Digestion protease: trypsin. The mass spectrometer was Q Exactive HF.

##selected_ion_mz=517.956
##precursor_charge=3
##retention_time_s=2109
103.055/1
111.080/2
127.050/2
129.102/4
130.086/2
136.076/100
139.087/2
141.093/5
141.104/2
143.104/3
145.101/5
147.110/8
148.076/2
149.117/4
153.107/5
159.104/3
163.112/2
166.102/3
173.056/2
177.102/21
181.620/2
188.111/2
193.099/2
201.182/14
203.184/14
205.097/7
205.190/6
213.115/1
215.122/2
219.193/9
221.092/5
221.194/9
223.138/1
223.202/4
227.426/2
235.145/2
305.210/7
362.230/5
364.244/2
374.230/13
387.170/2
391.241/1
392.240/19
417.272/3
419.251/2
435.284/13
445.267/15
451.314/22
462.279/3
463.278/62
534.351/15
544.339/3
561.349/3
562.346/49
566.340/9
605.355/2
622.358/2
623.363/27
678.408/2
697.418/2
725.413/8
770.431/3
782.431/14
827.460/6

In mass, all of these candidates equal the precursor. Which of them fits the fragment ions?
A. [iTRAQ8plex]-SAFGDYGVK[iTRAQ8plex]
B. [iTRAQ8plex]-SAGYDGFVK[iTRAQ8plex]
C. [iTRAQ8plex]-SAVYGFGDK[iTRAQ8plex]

C, which is [iTRAQ8plex]-SAVYGFGDK[iTRAQ8plex].

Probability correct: 99%
Ion assignments: 136.076 [Imm-Y], 173.056 [internal GD], 177.102 [internal GF-CO], 205.097 [internal GF], 221.092 [internal YG], 305.210 [intact tag], 364.244 [a1], 392.240 [b1], 435.284 [a2], 445.267 [b2-H2O], 451.314 [y1], 463.278 [b2], 534.351 [a3], 544.339 [b3-H2O], 562.346 [b3], 566.340 [y2], 605.355 [y3-H2O], 623.363 [y3], 697.418 [a4], 725.413 [b4], 770.431 [y4], 782.431 [b5], 827.460 [y5]